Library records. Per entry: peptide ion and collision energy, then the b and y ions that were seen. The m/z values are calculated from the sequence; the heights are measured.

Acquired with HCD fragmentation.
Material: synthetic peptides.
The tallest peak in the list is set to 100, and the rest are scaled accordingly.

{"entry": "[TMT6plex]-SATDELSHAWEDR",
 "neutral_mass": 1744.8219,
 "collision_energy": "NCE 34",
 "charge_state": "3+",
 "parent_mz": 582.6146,
 "mass": [175.119, 290.146, 317.202, 388.239, 407.186, 419.188, 450.702, 489.287, 507.244, 535.769, 571.288, 604.314, 605.268, 664.328, 676.305, 715.321, 728.849, 733.357, 786.362, 813.364, 846.441, 900.396, 933.473, 1013.480],
 "relInt": [52, 25, 4, 7, 47, 12, 22, 9, 6, 24, 25, 67, 58, 5, 100, 4, 8, 87, 9, 28, 28, 29, 37, 2],
 "ion": ["y1", "y2", "b1", "b2", "y6++", "y3", "y7++", "b3", "y8++", "b8++", "b9++", "b4", "y4", "b10++", "y5", "y12++", "b11++", "b5", "b12++", "y6", "b6", "y7", "b7", "y8"]}

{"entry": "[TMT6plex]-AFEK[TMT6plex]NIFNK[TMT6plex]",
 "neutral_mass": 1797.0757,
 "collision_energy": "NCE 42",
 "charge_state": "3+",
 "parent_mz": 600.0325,
 "mass": [301.207, 376.276, 448.276, 467.792, 490.319, 524.813, 577.318, 581.355, 611.390, 637.387, 654.889, 675.911, 711.911, 749.445, 750.471, 864.514, 1048.619],
 "relInt": [86, 100, 40, 19, 75, 89, 54, 33, 22, 92, 22, 12, 15, 26, 27, 29, 12],
 "ion": ["b1", "y1", "b2", "b4++", "y2", "b5++", "b3", "b6++", "y6++", "y3", "b7++", "y7++", "b8++", "y8++", "y4", "y5", "b5"]}

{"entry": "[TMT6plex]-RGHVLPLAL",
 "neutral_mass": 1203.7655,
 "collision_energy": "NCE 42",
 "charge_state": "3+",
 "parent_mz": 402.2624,
 "mass": [132.102, 203.139, 222.150, 290.679, 340.214, 386.271, 396.756, 443.293, 445.282, 501.824, 580.352, 679.420, 792.504],
 "relInt": [79, 22, 6, 100, 98, 10, 86, 13, 30, 6, 52, 30, 20],
 "ion": ["y1", "y2", "b2++", "b3++", "b4++", "b1", "b5++", "b2", "b6++", "b7++", "b3", "b4", "b5"]}

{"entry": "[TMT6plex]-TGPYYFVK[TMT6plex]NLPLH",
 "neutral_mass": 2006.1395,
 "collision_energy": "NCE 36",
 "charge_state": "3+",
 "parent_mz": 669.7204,
 "mass": [156.077, 269.161, 331.218, 366.214, 388.239, 479.298, 593.341, 648.355, 707.910, 764.932, 811.419, 821.474, 870.000, 926.542, 950.598, 958.487, 1049.667, 1057.556, 1196.735],
 "relInt": [100, 8, 7, 30, 8, 2, 1, 22, 20, 79, 20, 46, 6, 14, 3, 9, 1, 3, 1],
 "ion": ["y1", "y2", "b1", "y3", "b2", "y4", "y5", "b4", "b8++", "b9++", "b5", "b10++", "b11++", "b12++", "y6", "b6", "y7", "b7", "y8"]}

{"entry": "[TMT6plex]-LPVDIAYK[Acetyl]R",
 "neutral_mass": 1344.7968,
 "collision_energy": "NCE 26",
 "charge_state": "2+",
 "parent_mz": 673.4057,
 "mass": [175.119, 343.254, 502.282, 539.375, 579.325, 654.402, 692.409, 767.486, 807.436, 838.524, 1001.587, 1003.557, 1171.692],
 "relInt": [11, 100, 4, 3, 3, 51, 54, 3, 2, 6, 4, 71, 5],
 "ion": ["y1", "b1", "y8++", "b3", "y4", "b4", "y5", "b5", "y6", "b6", "b7", "y8", "b8"]}

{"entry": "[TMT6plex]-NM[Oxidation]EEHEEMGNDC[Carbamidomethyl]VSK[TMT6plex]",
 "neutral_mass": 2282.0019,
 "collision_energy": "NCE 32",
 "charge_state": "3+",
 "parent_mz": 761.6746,
 "mass": [376.276, 443.700, 463.308, 508.221, 562.376, 572.743, 620.291, 638.263, 666.773, 722.407, 723.795, 749.334, 767.845, 781.308, 837.434, 861.324, 886.393, 910.858, 951.477, 1008.498, 1015.435, 1139.539, 1144.478, 1268.581, 1275.518, 1397.624],
 "relInt": [23, 42, 88, 50, 34, 100, 7, 28, 20, 40, 16, 33, 4, 30, 29, 17, 11, 4, 24, 49, 4, 19, 5, 16, 3, 5],
 "ion": ["y1", "b5++", "y2", "b6++", "y3", "b7++", "b3", "b8++", "b9++", "y4", "b10++", "b4", "y11++", "b11++", "y5", "b12++", "b5", "b13++", "y6", "y7", "b6", "y8", "b7", "y9", "b8", "y10"]}